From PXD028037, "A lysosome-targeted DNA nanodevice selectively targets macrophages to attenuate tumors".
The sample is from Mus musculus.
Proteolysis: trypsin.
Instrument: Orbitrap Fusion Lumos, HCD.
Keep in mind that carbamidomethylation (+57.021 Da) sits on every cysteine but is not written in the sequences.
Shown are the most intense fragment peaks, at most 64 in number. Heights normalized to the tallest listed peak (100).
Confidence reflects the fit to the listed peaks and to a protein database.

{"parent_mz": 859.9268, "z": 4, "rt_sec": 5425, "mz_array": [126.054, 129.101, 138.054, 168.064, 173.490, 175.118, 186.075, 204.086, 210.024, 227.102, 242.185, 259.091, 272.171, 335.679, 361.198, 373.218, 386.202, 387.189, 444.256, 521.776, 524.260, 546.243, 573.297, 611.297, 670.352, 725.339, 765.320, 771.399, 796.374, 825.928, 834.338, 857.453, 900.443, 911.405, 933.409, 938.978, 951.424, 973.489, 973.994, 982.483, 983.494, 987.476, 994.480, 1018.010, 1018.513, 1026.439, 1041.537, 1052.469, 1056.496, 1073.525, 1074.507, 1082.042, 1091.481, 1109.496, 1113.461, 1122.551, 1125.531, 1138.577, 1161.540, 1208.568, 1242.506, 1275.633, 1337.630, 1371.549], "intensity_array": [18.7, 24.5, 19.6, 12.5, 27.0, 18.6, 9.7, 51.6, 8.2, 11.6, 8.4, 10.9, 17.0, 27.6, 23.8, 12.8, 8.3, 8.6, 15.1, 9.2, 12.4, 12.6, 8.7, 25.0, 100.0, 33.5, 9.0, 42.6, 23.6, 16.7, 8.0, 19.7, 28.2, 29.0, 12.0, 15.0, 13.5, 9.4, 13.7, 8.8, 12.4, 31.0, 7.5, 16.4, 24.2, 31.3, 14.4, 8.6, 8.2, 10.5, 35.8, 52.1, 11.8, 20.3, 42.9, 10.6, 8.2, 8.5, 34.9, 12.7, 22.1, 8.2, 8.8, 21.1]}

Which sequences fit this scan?
- LKVSWENPSPEKPSAPESAQLSSSETPEATPR | 0.99

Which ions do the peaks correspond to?
175.12 is y1 +R | 272.17 is y2 +P | 373.22 is y3 +T | 444.26 is y4 +A | 573.30 is y5 +E | 670.35 is y6 +P | 335.68 is y6++ | 771.40 is y7 +T | 386.20 is y7++ | 900.44 is y8 +E | 987.48 is y9 +S | 1074.51 is y10 +S | 1161.54 is y11 +S | 242.19 is b2 +LK | 857.45 is b7 | 1041.54 is b9 +PS | 1138.58 is b10 +P | 825.93 is b15++ | 938.98 is b17++ +PE | 982.48 is b18++ +S | 1018.01 is b19++ +A | 1082.04 is b20++ +Q | 1056.50 is y10-H2O | 973.49 is b18-H2O++ | 1073.53 is b20-NH3++ | 227.10 is int PE | 973.99 is b18-H2O++ isotope | 1018.51 is b19++ isotope
Likely also present: YGSGSGQQSVTGVEESDDANSYWR/3 at m/z 860.37, with 361.20 is y2 | 524.26 is y3 | 611.30 is y4 | 725.34 is y5 | 765.32 is b8 | 796.37 is y6 | 911.41 is y7 | 1052.47 is b11 | 1113.46 is y9 | 1242.51 is y10 | 1371.55 is y11